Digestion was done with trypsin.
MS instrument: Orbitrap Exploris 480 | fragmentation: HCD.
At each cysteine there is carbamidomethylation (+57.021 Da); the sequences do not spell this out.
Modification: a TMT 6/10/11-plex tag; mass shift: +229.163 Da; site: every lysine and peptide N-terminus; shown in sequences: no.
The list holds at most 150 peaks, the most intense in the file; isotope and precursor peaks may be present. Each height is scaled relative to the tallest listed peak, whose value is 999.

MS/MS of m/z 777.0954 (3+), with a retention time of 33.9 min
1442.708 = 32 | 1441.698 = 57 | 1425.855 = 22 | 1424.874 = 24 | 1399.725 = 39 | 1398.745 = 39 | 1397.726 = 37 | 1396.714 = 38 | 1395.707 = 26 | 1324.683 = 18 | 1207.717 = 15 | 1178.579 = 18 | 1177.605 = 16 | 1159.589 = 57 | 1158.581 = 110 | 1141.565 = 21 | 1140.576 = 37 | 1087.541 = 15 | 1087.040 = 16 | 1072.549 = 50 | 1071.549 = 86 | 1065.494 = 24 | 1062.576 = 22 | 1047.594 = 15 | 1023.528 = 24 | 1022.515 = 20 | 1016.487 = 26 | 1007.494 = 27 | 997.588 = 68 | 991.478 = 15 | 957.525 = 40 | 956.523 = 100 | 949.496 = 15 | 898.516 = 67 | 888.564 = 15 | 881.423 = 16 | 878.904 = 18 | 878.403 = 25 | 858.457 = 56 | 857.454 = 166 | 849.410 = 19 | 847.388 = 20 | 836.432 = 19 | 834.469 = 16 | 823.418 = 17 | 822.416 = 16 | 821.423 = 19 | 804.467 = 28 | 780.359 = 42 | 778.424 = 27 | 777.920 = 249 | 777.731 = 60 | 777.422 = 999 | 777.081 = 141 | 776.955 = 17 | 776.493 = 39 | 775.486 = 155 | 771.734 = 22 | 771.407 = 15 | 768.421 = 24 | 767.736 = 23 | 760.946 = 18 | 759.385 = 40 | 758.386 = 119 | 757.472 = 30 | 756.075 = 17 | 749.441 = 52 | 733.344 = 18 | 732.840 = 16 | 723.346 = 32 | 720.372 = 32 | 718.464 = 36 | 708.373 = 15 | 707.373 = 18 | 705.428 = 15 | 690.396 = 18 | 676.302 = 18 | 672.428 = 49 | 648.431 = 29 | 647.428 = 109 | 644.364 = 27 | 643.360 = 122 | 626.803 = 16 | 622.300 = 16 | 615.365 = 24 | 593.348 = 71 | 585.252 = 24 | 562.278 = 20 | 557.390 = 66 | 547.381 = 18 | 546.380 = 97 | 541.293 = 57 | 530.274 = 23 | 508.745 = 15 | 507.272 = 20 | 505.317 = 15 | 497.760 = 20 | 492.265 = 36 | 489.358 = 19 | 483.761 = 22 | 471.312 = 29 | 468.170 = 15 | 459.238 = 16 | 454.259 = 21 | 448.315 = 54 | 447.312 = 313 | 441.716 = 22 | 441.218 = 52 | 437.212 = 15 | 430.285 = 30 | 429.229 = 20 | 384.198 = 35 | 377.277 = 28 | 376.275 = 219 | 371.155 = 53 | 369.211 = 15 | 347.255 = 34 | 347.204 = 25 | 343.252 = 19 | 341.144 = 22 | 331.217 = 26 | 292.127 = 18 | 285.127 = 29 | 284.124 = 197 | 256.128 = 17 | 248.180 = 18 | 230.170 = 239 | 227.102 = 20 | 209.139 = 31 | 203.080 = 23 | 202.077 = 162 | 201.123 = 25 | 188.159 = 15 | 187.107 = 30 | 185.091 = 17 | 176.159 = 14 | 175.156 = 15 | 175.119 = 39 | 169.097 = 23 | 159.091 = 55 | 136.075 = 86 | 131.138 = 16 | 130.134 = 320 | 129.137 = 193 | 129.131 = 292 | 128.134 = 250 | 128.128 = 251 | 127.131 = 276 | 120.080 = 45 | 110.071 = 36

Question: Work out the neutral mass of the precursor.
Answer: 2328.264 Da, which is the difference m/z − 1.00728 multiplied by 3.

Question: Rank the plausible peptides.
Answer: ENGIN[Deamidated]VVDSPADIGATVAK
Match confidence: 99%

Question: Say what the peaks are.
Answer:
127.131: reporter ion
128.128: reporter ion
128.134: reporter ion
129.131: reporter ion
129.137: reporter ion
130.134: reporter ion
131.138: reporter ion
230.170: tag ion
256.128: int. SPA
284.124: int. PAD
285.127: int. PAD M+1
331.217: a1
371.155: int. DSPA
376.275: y1
377.277: y1 M+1
430.285: y2-NH3
447.312: y2
448.315: y2 M+1
530.274: b3
546.380: y3
547.381: y3 M+1
615.365: a4
643.360: b4
644.364: b4 M+1
647.428: y4
648.431: y4 M+1
718.464: y5
757.472: y6-H2O
758.386: b5
759.385: b5 M+1
775.486: y6
776.493: y6 M+1
857.454: b6
858.457: b6 M+1
888.564: y7
956.523: b7
957.525: b7 M+1
1071.549: b8
1072.549: b8 M+1
1140.576: b9-H2O
1158.581: b9
1159.589: b9 M+1
1441.698: b12
1442.708: b12 M+1

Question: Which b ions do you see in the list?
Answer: b3, b4, b5, b6, b7, b8, b9 and b12.